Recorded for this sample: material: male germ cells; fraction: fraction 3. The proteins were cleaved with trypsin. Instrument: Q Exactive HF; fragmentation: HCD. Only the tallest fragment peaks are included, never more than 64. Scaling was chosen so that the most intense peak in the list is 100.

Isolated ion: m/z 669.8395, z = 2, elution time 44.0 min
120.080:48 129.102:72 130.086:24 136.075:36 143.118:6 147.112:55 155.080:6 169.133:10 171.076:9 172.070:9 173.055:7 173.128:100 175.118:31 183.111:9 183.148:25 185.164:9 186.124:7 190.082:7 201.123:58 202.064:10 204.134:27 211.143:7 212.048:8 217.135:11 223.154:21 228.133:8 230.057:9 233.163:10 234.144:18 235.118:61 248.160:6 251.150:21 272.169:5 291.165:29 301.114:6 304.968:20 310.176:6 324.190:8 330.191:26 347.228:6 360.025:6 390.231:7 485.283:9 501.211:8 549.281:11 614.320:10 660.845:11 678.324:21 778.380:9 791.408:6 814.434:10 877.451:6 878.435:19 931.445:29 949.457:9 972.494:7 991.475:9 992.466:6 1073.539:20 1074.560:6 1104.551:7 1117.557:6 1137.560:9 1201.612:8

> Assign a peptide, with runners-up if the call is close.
{"HPLNVLC[Carbamidomethyl]DVSGK": "99%"}

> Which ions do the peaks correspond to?
147.112 is y1 +K | 204.134 is y2 +G | 291.165 is y3 +S | 390.231 is y4 +V | 778.380 is y7 +LC[Carbamidomethyl]D | 877.451 is y8 +V | 991.475 is y9 +N | 1104.551 is y10 +L | 1201.612 is y11 +P | 235.118 is b2 +HP | 949.457 is b8 | 129.102 is y1-H2O | 130.086 is y1-NH3 | 186.124 is y2-H2O | 330.191 is b3-H2O | 931.445 is b8-H2O | 1117.557 is b10-H2O | 660.845 is parent-H2O^2+